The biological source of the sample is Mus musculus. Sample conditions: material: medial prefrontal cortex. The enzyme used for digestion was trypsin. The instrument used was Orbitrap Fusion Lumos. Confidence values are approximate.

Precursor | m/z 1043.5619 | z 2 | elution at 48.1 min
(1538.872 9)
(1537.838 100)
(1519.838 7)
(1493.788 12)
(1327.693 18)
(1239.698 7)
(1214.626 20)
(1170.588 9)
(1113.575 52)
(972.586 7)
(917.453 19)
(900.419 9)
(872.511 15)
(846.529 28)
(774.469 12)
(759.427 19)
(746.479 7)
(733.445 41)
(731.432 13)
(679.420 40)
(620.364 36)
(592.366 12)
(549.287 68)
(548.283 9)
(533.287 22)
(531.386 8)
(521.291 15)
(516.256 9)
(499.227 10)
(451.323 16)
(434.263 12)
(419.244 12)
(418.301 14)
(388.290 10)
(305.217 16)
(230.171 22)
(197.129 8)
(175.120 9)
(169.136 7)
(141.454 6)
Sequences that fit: {"[TMTpro]-EDPLLTPVPASENPFR": "high"}
PTMs: a TMTpro tag on the N-terminus
Formula: C88[13C]7H149N21[15N]2O29
Precursor mass error: +1.2 ppm
Bond coverage: 9 of 15
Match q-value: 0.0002
Fragment matches: 1537.84 y14; 549.29 b2; 1113.58 y10; 533.29 y4; 1214.63 y11; 759.43 b4; 917.45 y8; 305.22 tag ion; 872.51 b5; 521.29 a2; 731.43 a4; 434.26 b1; 419.24 y3; 516.26 y4-NH3; 175.12 y1; 900.42 y8-NH3; 548.28 y10-H2O 2+; 197.13 internal PV; 1519.84 y14-H2O; 169.14 internal PV-CO
Likely interfering peptide: [TMTpro]-DTVLLPQTSFPMK[TMTpro] [z=2] - 451.32 y1; 620.36 b3; 679.42 y3; 733.45 b4; 846.53 b5